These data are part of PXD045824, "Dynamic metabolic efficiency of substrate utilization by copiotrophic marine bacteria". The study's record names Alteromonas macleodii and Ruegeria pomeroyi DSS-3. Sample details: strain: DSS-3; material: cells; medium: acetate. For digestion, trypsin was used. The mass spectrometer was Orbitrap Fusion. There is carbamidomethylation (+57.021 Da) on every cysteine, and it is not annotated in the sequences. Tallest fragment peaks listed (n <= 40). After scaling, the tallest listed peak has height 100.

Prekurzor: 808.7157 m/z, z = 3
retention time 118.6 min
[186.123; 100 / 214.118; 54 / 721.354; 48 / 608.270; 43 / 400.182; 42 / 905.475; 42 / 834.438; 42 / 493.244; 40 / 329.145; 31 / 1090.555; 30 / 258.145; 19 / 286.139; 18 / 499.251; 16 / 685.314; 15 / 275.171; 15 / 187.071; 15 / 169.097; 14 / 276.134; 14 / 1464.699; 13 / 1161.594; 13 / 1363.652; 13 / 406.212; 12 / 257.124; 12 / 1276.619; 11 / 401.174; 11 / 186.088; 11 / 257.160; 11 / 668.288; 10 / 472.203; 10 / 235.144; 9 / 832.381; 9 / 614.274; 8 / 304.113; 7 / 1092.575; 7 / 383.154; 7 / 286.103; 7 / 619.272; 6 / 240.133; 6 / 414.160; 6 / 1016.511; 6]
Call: NVDAVDAFQTSDAGQALLDSMQK, probability 0.99
PTMs: none | Formula: C101H162N28O39S | Monoisotopic mass: 2423.1275 Da | Mass error: -0.9 ppm | Cleavages seen: 19 of 22 | Protein match: TRAP transporter solute receptor, DctP family (SPO2628, Q5LQ68) | Organism: Ruegeria pomeroyi | Measured neutral mass: 2423.125 Da | Residues whose order the peaks leave open: N1-V2, G14-Q15, Q22-K23
Assignments:
275.171,y2
406.212,y3
493.244,y4
608.270,y5
721.354,y6
834.438,y7
905.475,y8
1090.555,y10
1161.594,y11
1276.619,y12
1363.652,y13
1464.699,y14
214.118,b2
329.145,b3
400.182,b4
499.251,b5
614.274,b6
685.314,b7
832.381,b8
257.160,y2-18
258.145,y2-17
1016.511,y9-17
383.154,b4-17
668.288,b7-17
186.123,a2
186.088,GQ internal
187.071,DA internal
257.124,AGQ internal
276.134,FQ internal
286.103,TSD-18 internal
286.139,VDA internal
304.113,TSD internal